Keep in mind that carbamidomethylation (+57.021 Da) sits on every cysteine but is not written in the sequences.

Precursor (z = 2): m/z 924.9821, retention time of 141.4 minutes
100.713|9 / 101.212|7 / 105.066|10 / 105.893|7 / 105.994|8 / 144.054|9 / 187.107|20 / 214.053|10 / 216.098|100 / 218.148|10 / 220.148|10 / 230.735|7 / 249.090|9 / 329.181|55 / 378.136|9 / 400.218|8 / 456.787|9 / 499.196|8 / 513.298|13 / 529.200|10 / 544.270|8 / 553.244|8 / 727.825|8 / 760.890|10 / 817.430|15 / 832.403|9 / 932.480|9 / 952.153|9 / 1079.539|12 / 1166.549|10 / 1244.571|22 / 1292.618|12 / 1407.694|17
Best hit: SQILAQEFGWDKDLAK
Assignment confidence: good, 90%
Modifications: none | Monoisotopic mass: 1847.9418 Da | Intensity explained: 51% | Measured neutral mass: 1847.950 Da | Stretches of unproven order: S1-Q2, Q6-E7, G9-L14, A15-K16
Peak assignments: 216.098 b2+, 218.148 y2+, 329.181 b3+, 513.298 b5+, 760.890 y13++, 817.430 y14++, 932.480 y8+, 1079.539 y9+, 1407.694 y12+

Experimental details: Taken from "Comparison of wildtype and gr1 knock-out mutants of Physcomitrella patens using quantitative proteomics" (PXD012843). Organism of origin: Physcomitrium patens. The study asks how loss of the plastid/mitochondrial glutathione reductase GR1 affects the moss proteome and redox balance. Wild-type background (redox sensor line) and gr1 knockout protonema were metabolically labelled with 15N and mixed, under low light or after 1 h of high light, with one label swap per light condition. The sample: material: protonema; treatment: high light; time: 1 h; mixed genotypes: wild type background (plastid roGFP2 sensor line) and gr1 knockout. The digestion used trypsin. The peptide ions were fragmented by HCD; the mass spectrometer was Q Exactive.